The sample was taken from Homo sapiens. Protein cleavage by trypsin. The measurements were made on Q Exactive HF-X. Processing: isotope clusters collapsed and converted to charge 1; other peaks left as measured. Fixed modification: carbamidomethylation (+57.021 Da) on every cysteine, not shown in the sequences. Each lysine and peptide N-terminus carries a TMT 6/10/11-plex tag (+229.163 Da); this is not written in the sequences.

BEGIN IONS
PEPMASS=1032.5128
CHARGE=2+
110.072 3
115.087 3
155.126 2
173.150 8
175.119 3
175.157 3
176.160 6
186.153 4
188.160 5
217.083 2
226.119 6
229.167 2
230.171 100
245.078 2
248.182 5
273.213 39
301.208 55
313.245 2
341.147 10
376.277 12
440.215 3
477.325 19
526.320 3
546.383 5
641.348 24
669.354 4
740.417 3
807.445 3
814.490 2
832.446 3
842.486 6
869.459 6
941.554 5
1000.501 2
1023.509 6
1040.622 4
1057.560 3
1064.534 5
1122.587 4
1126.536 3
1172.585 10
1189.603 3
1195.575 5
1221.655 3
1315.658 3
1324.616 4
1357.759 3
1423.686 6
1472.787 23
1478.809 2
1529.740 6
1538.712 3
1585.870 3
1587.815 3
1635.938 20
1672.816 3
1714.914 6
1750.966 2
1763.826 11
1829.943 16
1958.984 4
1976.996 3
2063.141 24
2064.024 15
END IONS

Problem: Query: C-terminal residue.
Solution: The residue is serine (S).

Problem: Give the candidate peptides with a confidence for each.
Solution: APQDVEMKDLEDES
Chance of being right: 0.99

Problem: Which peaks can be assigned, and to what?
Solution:
m/z 217.083: y_2-H2O
m/z 226.119: int. PQ
m/z 230.171: tag ion
m/z 245.078: int. ED
m/z 273.213: a_1
m/z 301.208: b_1
m/z 341.147: int. PQD
m/z 440.215: int. PQDV
m/z 526.320: b_3
m/z 641.348: b_4
m/z 740.417: b_5
m/z 869.459: b_6
m/z 1000.501: b_7
m/z 1023.509: p-H2O^2
m/z 1064.534: y_7
m/z 1195.575: y_8
m/z 1324.616: y_9
m/z 1357.759: b_8
m/z 1423.686: y_10
m/z 1472.787: b_9
m/z 1538.712: y_11
m/z 1585.870: b_10
m/z 1714.914: b_11
m/z 1763.826: y_13
m/z 1829.943: b_12
m/z 1958.984: b_13
m/z 2064.024: p